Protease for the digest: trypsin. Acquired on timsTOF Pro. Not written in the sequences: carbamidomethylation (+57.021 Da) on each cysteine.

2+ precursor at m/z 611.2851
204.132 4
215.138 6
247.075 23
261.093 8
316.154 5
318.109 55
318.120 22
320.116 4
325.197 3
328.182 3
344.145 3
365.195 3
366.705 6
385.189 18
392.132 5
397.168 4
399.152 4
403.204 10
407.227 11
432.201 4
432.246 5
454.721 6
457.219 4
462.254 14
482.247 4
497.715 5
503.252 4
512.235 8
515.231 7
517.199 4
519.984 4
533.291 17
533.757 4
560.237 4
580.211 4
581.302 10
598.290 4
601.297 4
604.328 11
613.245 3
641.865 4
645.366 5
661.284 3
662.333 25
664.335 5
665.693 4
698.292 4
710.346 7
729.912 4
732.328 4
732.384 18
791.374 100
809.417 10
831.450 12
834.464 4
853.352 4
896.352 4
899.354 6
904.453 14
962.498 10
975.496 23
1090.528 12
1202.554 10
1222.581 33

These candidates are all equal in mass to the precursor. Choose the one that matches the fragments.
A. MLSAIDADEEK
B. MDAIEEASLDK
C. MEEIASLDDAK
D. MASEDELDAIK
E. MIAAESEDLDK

Select B (MDAIEEASLDK). b and y ions with a match: 2 for A, 10 for B, 3 for C, 1 for D and 2 for E.

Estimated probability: 99%
Peak assignments: y4 at 462.25, y5 at 533.29, y6 at 662.33, y7 at 791.37, y8 at 904.45, y9 at 975.50, y10 at 1090.53, b2 at 247.08, b3 at 318.11, b5 at 560.24